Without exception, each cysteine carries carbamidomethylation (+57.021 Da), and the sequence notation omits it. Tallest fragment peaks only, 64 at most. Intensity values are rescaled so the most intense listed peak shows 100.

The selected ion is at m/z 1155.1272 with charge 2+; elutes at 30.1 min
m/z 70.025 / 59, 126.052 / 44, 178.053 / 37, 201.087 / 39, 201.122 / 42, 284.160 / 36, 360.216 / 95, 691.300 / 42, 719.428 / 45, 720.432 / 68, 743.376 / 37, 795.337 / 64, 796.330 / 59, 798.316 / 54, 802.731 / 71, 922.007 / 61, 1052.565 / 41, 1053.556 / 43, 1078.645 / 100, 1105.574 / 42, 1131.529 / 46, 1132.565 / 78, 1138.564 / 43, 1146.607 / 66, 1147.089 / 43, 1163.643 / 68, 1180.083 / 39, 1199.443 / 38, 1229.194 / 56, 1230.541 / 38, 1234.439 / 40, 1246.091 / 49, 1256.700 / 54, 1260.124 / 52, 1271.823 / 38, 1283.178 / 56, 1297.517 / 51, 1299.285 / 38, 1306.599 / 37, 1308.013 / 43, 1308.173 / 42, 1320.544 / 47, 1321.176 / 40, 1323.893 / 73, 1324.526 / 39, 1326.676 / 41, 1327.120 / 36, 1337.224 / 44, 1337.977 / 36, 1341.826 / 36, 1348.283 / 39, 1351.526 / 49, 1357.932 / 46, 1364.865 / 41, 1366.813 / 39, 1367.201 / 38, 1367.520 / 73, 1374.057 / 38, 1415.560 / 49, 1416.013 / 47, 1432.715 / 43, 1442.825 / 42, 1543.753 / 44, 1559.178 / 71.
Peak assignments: no ion series assigned
First choice: unassigned
Observed mass: 2308.240 Da

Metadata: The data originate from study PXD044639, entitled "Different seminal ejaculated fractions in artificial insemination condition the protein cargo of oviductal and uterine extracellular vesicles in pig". Species sampled: Sus scrofa domesticus. Sample conditions: strain: Large White x Landrace crossbred sows; time: day 6 after onset of estrus or insemination; method: Agilent 6550 Q-TOF, reversed-phase C18, positive ESI, auto MS/MS. The protease used was trypsin. Ions fragmented via CID.